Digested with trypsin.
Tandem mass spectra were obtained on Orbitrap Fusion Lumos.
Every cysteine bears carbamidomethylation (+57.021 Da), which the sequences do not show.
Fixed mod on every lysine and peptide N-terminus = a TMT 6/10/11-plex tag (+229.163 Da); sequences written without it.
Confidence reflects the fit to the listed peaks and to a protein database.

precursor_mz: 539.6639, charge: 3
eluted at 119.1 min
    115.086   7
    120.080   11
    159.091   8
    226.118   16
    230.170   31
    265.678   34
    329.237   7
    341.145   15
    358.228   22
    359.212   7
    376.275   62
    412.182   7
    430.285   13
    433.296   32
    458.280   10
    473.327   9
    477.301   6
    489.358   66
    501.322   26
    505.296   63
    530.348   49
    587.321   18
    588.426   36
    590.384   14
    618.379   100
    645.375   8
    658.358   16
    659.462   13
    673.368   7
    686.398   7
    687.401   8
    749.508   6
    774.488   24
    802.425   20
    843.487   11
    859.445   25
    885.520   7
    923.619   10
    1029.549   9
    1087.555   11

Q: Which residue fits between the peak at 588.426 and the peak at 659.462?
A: Gap of 71.036 observed, consistent with residue mass 71.037 for alanine (A).

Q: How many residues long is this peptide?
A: Length: 10 residues.

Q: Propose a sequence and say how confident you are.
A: QFLPQN(deam)AVLK 99%

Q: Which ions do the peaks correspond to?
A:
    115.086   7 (?)
    120.080   11 (immonium F)
    159.091   8 (?)
    226.118   16 (int. PQ)
    230.170   31 (tag ion)
    265.678   34 (?)
    329.237   7 (?)
    341.145   15 (int. PQN(deam))
    358.228   22 (b1)
    359.212   7 (?)
    376.275   62 (y1)
    412.182   7 (int. PQN(deam)A)
    430.285   13 (?)
    433.296   32 (?)
    458.280   10 (?)
    473.327   9 (?)
    477.301   6 (a2)
    489.358   66 (y2)
    501.322   26 (?)
    505.296   63 (b2)
    530.348   49 (?)
    587.321   18 (?)
    588.426   36 (y3)
    590.384   14 (a3)
    618.379   100 (b3)
    645.375   8 (?)
    658.358   16 (?)
    659.462   13 (y4)
    673.368   7 (?)
    686.398   7 (?)
    687.401   8 (?)
    749.508   6 (?)
    774.488   24 (y5)
    802.425   20 (?)
    843.487   11 (b5)
    859.445   25 (?)
    885.520   7 (y6-NH3)
    923.619   10 (?)
    1029.549   9 (b7)
    1087.555   11 (?)

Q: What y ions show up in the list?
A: y1, y2, y3, y4 and y5.

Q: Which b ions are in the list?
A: b1, b2, b3, b5 and b7.